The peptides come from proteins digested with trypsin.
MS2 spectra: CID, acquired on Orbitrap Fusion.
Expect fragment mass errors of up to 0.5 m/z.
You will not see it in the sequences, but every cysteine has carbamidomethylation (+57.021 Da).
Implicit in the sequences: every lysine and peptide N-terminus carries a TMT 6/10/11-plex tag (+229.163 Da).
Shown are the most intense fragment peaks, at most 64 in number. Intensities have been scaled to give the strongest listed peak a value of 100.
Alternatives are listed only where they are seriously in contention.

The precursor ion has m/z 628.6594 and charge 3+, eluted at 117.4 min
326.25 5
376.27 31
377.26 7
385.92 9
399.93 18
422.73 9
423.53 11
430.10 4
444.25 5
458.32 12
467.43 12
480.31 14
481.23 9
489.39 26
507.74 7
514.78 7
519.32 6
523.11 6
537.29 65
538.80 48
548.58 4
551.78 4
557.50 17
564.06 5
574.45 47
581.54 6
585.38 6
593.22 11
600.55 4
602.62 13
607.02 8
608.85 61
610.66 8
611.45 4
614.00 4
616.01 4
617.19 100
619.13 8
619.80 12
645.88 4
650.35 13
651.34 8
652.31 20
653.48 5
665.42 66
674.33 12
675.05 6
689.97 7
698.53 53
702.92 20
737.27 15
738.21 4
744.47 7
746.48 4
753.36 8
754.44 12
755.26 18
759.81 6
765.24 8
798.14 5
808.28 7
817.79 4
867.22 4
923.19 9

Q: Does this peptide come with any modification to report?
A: The answer is no.

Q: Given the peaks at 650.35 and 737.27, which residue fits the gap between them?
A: Gap: 86.92 | Match: serine (S) | Residue mass: 87.03

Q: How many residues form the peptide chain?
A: Peptide length = 15 residues.

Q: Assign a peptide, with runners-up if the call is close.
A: HGINFYDASLGTFGR (near certain, 99%)

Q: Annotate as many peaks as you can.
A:
- b5^2+, 399.93
- y4, 480.31
- y5 or b3, 537.29
- b7^2+, 538.80
- b8^2+, 574.45
- y11^2+, 617.19
- y6, 650.35
- b10-18^2+ or y12-18^2+, 665.42
- y12^2+ or b10^2+, 674.33
- b11^2+, 702.92
- y7, 737.27
- y7 M+1, 738.21
- b12^2+, 753.36

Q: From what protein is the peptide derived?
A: Nucleolar pre-ribosomal-associated protein 1 (URB1, O60287), residues 320 to 334.

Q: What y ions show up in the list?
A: y4, y6, y7 and y11.

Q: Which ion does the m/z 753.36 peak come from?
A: The peak at m/z 753.36 is assigned to b12^2+, which represents the first 12 residues (HGINFYDASLGT), charge 2+.

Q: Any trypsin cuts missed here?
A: Missed sites: 0.